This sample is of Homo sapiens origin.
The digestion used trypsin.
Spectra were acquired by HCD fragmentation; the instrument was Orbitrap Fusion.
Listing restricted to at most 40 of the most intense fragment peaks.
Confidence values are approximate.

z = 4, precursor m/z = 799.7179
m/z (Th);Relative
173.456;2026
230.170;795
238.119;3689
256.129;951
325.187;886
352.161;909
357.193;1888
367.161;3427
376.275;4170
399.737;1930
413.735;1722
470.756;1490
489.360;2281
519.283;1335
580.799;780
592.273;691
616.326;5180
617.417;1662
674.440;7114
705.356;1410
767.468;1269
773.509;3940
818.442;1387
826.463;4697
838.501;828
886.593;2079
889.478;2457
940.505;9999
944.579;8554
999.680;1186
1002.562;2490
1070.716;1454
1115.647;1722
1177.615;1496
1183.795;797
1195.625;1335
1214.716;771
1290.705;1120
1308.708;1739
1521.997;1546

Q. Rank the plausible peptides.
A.
#1 [TMT6plex]-ASGGGGPINPASLPPGDPQLIAIIVGQLK[TMT6plex], 0.99

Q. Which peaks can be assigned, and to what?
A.
tag ion: 230.170
internal-PAS-H2O: 238.119
internal-PAS: 256.129
internal-PIN: 325.187
internal-PPGD: 367.161
y1: 376.275
y2: 489.360
internal-PPGDPQ: 592.273
b6: 616.326
y3: 617.417
y4: 674.440
y5: 773.509
b8: 826.463
y6: 886.593
b9: 940.505
y16++: 944.579
y7: 999.680
y8: 1070.716
b12-H2O: 1177.615
y9: 1183.795
b12: 1195.625
b13-H2O: 1290.705
b13: 1308.708
y12: 1521.997

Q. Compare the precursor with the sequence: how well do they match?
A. By calculation the m/z is 799.7181, which means an error of -0.2 ppm.